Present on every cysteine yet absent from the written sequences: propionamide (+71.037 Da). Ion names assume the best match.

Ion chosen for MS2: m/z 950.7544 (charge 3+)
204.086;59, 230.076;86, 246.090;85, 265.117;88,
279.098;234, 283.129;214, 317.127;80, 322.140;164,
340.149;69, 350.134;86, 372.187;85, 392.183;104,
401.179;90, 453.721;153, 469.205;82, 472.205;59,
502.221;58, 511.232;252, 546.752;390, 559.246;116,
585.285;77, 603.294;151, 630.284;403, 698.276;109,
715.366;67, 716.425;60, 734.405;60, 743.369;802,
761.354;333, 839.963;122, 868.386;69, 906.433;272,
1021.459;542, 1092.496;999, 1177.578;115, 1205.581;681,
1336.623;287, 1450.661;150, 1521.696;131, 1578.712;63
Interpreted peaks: b_10 at 1092.496, b_7 at 743.369, b_11 at 1205.581, b_9 at 1021.459, b_6 at 630.284, b_10++ at 546.752, b_14++ at 761.354, b_12 at 1336.623, b_8 at 906.433, b_9++ at 511.232, YD internal at 279.098, y_2 at 283.129, y_3-H2O at 322.140, b_8++ at 453.721, b_11++ at 603.294, b_13 at 1450.661, b_14 at 1521.696, b_5 at 559.246, a_11 at 1177.578, y_6-H2O at 698.276, LYD internal at 392.183, b_3 at 401.179, y_2-H2O at 265.117, YDA internal at 350.134, DN internal at 230.076, MN internal at 246.090, b_7++ at 372.187, y_4-H2O at 469.205, MNA internal at 317.127, y_8-H2O at 868.386, y_3 at 340.149, b_15 at 1578.712
Putative peptide: REDSAALYDAIMNAGQEEGIDNFGTY
Conf.: 99%
PTMs: none
Calculated mass: 2849.2450 Da
Error: -1.3 ppm
Explained intensity: 93%
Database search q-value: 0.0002
Protein match: Dimethylglycine dehydrogenase (DMGDH, F1MDJ6)
Neutral mass: 2849.241 Da
Order taken from the database: R1-D3, S4-A5, Q16-F23, T25-Y26

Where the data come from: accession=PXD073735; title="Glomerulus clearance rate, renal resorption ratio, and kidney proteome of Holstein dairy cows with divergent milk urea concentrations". The sample under study is from Bos taurus. Sample details: strain: German Holstein; material: kidney cortex and medulla; medium: total mixed ration, 15% crude protein. The digesting enzyme was trypsin. Acquisition instrument: Q Exactive HF.